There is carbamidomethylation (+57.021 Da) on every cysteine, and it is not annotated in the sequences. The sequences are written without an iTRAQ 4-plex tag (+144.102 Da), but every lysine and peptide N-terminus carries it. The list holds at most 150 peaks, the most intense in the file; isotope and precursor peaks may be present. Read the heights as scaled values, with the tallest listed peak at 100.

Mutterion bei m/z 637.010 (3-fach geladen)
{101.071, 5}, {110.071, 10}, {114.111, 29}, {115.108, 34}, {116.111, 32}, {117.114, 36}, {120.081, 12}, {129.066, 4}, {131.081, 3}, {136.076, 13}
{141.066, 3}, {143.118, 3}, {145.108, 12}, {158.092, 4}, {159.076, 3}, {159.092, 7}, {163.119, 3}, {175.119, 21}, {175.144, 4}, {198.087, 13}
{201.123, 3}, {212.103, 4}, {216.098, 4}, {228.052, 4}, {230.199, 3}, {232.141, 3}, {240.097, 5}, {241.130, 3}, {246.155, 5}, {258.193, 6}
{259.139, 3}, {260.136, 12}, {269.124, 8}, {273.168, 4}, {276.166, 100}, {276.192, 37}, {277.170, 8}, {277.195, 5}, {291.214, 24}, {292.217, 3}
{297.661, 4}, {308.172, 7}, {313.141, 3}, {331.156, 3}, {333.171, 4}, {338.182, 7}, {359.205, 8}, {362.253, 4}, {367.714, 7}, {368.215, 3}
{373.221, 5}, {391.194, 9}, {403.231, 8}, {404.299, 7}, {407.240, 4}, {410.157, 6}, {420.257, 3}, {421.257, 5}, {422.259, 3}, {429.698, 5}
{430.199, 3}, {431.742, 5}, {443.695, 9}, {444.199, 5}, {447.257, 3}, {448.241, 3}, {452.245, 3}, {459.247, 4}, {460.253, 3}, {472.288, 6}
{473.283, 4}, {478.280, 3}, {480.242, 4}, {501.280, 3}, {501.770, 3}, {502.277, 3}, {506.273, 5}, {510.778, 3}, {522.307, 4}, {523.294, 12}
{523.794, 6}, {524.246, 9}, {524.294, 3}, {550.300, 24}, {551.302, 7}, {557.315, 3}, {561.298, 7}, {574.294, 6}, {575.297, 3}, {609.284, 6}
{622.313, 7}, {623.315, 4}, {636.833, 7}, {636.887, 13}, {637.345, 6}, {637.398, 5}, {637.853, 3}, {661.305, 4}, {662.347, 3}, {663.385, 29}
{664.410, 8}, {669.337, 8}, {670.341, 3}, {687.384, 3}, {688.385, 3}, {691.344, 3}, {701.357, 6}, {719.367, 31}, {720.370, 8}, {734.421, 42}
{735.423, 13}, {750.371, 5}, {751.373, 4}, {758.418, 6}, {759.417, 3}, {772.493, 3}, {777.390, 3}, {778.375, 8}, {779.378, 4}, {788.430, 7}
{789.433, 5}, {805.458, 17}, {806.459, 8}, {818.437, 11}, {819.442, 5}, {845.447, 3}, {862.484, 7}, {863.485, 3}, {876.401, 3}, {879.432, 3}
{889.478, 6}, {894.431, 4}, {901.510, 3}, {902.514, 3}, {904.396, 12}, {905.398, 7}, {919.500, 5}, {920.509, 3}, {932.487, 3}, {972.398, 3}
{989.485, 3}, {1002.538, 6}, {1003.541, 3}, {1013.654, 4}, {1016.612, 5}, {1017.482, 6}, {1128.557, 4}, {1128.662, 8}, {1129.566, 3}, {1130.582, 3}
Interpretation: IYELAAGGTAVGTGLN(deam)TR, 99%
Modifications: deamidation on N16; Chemical formula: C80[13C]3H137N22[15N]O28; Calculated mass: 1908.0074 Da; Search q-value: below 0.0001; Taxon: Mus musculus; Neutral mass: 1908.008 Da
Peak identities:
101.071 int(AG-CO)
114.111 reporter
115.108 reporter
116.111 reporter
117.114 reporter
129.066 int(AG)
131.081 int(GT-CO)
136.076 Y immonium
141.066 int(GT-H2O)
145.108 cleaved tag
158.092 y1-NH3
159.076 int(GT)
175.119 y1
198.087 int(GGT-H2O)
216.098 int(GGT)
230.199 a1
258.193 b1
259.139 y2-NH3
276.166 y2
277.170 y2 isotope
391.194 y3
421.257 b2
422.259 b2 isotope
522.307 a3
550.300 b3
551.302 b3 isotope
561.298 y5
662.347 y6
663.385 b4
701.357 y7-H2O
719.367 y7
720.370 y7 isotope
734.421 b5
735.423 b5 isotope
805.458 b6
806.459 b6 isotope
818.437 y8
819.442 y8 isotope
862.484 b7
863.485 b7 isotope
889.478 y9
919.500 b8
920.509 b8 isotope
1002.538 b9-H2O
1003.541 b9-H2O isotope

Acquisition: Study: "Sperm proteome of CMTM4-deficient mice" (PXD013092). Derived from Mus musculus. For digestion, trypsin was used. The spectra were recorded on Q Exactive.